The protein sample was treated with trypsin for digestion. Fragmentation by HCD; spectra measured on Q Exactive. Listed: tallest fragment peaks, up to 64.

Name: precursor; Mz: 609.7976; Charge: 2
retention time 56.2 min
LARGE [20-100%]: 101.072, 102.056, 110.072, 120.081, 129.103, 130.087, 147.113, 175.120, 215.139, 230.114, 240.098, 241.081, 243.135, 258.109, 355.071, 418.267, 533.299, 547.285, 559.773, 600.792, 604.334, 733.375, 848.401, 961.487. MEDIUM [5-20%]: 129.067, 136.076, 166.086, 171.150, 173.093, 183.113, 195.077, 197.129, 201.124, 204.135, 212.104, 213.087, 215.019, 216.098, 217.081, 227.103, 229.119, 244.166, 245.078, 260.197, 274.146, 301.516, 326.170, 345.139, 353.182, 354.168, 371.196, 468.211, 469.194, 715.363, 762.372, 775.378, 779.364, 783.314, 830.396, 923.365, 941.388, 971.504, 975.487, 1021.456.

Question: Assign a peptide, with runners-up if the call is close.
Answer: QELDEAN[+0.9840]GTIK 99%

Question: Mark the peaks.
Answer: 147.113 is y1 +K, 260.197 is y2 +I, 418.267 is y4 +GT, 533.299 is y5 +N[+0.9840], 604.334 is y6 +A, 733.375 is y7 +E, 848.401 is y8 +D, 961.487 is y9 +L, 258.109 is b2 +QE, 371.196 is b3 +L, 129.103 is y1-H2O, 130.087 is y1-NH3, 715.363 is y7-H2O, 830.396 is y8-H2O, 240.098 is b2-H2O, 241.081 is b2-NH3, 353.182 is b3-H2O, 354.168 is b3-NH3, 468.211 is b4-H2O, 469.194 is b4-NH3, 783.314 is b7-H2O, 941.388 is b9-H2O, 101.072 is a1, 230.114 is a2, 600.792 is parent-H2O^2+, 197.129 is internal TI-H2O, 201.124 is internal LD-CO, 215.139 is internal TI, 217.081 is internal DE-CO, 229.119 is internal LD, 243.135 is internal EL, 245.078 is internal DE, 345.139 is internal AN[+0.9840]GT, 102.056 is imm. E

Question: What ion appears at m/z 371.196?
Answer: m/z 371.196 represents b3, namely the first 3 residues (QEL), charge 1+.